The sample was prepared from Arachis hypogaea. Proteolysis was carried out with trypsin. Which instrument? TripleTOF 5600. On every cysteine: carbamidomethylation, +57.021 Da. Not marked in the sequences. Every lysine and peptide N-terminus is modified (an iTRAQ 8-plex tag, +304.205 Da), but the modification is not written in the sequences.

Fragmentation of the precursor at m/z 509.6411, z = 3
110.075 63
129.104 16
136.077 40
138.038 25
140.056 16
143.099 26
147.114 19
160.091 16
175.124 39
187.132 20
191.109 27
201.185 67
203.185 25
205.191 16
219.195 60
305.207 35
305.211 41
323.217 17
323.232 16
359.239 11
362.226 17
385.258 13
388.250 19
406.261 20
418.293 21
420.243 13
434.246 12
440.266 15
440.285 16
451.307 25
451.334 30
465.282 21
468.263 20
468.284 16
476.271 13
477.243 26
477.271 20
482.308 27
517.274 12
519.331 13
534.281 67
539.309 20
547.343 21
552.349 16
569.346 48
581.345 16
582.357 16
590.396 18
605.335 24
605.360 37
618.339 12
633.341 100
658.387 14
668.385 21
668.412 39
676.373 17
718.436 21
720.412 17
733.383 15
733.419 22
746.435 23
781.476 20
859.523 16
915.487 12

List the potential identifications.
1. GDGVILVSPPLR 0.99

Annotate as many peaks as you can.
b4 633.34; b3 534.28; y5 569.35; tag ion 305.21; y6 668.41; a4 605.36; y4 482.31; b5 746.44; y4-NH3 465.28; b6 859.52; y3 385.26

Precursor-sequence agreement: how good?
From the calculated m/z, 509.6451, an error of -7.9 ppm follows.

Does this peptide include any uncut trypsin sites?
None present.

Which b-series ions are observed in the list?
b3, b4, b5 and b6.